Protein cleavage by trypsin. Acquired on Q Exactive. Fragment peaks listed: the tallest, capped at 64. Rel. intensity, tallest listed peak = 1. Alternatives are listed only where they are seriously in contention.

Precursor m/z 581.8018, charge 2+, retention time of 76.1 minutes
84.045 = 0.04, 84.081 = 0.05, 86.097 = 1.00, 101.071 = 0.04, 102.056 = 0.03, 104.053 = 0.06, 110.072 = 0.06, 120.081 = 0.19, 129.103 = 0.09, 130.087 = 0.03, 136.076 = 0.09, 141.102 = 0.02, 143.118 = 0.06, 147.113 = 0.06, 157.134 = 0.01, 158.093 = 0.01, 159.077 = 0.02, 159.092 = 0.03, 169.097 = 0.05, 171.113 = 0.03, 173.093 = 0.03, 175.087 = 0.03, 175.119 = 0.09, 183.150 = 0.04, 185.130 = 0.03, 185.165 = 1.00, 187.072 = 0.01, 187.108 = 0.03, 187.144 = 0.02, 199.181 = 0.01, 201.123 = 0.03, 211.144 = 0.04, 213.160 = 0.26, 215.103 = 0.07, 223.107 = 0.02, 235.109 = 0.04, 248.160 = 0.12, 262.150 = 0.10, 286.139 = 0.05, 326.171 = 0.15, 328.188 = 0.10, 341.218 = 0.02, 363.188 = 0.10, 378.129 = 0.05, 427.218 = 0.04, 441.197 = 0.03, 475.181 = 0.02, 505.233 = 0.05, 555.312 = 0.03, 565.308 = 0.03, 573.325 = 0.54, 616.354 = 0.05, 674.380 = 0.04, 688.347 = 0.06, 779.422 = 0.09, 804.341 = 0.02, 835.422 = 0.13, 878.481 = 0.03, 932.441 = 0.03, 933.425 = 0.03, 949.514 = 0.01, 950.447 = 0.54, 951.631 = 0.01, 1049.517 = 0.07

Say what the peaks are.
147.113 [y(1)] | 248.160 [y(2)] | 363.188 [y(3)] | 573.325 [y(5)] | 688.347 [y(6)] | 835.422 [y(7)] | 950.447 [y(8)] | 1049.517 [y(9)] | 213.160 [b(2)] | 328.188 [b(3)] | 129.103 [y(1)-18] | 130.087 [y(1)-17] | 555.312 [y(5)-18] | 932.441 [y(8)-18] | 933.425 [y(8)-17] | 185.165 [a(2)] | 183.150 [int(PL-28)] | 187.108 [int(VD-28)] | 211.144 [int(PL)] | 215.103 [int(VD)] | 326.171 [int(DPL)] | 378.129 [int(DFD)] | 427.218 [int(PLDT)] | 441.197 [int(DPLD)] | 475.181 [int(DFDP)] | 84.081 [imm(K-17)] | 86.097 [imm(L/I)] | 120.081 [imm(F)]

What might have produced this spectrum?
LVDFDPLDTK, almost certain

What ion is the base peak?
Assignment for m/z 86.097: imm(L/I), i.e. the immonium ion of leucine or isoleucine.